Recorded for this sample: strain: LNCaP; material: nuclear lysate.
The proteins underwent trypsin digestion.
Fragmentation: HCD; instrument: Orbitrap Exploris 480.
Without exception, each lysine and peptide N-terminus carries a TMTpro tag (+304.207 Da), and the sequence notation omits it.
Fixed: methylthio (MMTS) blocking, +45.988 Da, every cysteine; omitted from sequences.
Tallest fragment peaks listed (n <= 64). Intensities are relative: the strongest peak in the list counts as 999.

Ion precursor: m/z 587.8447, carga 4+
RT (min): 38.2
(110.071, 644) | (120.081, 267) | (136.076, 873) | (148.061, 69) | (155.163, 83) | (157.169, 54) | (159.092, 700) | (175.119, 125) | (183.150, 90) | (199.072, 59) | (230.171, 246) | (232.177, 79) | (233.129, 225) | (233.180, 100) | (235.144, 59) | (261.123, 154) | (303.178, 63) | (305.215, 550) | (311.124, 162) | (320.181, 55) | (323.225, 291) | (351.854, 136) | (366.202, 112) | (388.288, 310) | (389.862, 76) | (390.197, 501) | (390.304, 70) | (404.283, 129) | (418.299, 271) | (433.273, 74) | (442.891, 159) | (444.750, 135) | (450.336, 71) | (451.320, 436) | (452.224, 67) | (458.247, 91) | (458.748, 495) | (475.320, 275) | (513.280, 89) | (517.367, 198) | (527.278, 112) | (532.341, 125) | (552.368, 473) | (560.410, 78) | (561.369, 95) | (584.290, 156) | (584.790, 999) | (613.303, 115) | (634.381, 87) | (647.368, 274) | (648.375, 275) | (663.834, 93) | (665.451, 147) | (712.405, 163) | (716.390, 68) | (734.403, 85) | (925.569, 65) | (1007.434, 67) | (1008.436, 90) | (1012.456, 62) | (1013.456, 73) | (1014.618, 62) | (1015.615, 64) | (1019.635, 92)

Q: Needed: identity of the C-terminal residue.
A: Lysine, K.

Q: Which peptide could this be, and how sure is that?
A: LNDSEKQPYITK - 99%

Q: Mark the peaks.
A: 136.076 [imm Y], 305.215 [tag ion], 390.304 [a1], 418.299 [b1], 451.320 [y1], 532.341 [b2], 552.368 [y2], 647.368 [b3], 648.375 [b6++], 665.451 [y3], 712.405 [b7++], 716.390 [b4-H2O], 734.403 [b4], 925.569 [y5]

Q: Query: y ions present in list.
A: y1, y2, y3 and y5.

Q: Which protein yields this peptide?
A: High mobility group protein B3 (HMGB3, O15347), residues 134 to 145.

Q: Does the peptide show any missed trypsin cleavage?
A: Count: 1. Location: after K6.

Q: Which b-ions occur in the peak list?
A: b1, b2, b3, b4, b6 and b7.